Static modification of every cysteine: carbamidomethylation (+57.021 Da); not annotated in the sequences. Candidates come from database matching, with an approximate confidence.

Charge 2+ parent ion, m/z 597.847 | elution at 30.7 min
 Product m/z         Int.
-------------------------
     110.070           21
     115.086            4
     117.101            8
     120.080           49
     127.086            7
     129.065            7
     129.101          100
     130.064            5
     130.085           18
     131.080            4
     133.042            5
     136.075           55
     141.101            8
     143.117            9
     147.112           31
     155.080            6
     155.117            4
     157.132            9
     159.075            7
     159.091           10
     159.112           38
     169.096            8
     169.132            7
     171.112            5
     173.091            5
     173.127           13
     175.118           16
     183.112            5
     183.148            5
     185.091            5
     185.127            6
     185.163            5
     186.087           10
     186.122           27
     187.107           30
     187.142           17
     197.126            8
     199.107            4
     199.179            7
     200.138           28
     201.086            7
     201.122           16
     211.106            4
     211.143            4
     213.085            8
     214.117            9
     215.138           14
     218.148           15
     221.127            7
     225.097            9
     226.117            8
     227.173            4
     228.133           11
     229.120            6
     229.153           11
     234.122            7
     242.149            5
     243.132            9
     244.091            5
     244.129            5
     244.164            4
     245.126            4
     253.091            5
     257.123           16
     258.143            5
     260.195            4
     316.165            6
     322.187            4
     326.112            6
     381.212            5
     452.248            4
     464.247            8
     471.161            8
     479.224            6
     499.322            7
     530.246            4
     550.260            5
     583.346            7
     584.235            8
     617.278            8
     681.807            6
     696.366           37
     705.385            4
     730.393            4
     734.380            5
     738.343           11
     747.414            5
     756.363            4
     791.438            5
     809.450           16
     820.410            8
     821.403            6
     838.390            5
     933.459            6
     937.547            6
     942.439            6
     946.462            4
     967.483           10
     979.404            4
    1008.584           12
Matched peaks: y1-H2O 129.101; immonium Y 136.075; immonium F 120.080; a2 159.112; y6 696.366; y1 147.112; b2 187.107; y2-H2O 200.138; y1-NH3 130.085; y7 809.450; y2-NH3 201.122; y2 218.148; y9 1008.584; b2-H2O 169.096; b5 499.322; y8 937.547; internal-PFA 316.165; internal-PFAY 479.224; b3 258.143; y3 381.212; internal-PFAYA 550.260; y4 452.248
Rank 1: SVAKLPFAYAK
ID confidence: secure, 99%
Formula: C58H91N13O14
Monoisotopic mass: 1193.6808 Da
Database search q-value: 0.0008
Neutral mass: 1193.679 Da
Cleavage: one end was not made by the enzyme

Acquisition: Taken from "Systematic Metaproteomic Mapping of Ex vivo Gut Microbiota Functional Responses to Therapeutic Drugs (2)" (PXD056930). The sample: organism: human gut metagenome; material: feces (ex vivo cultured gut microbiota). Proteolysis: trypsin. Acquired on Orbitrap Exploris 480 with HCD.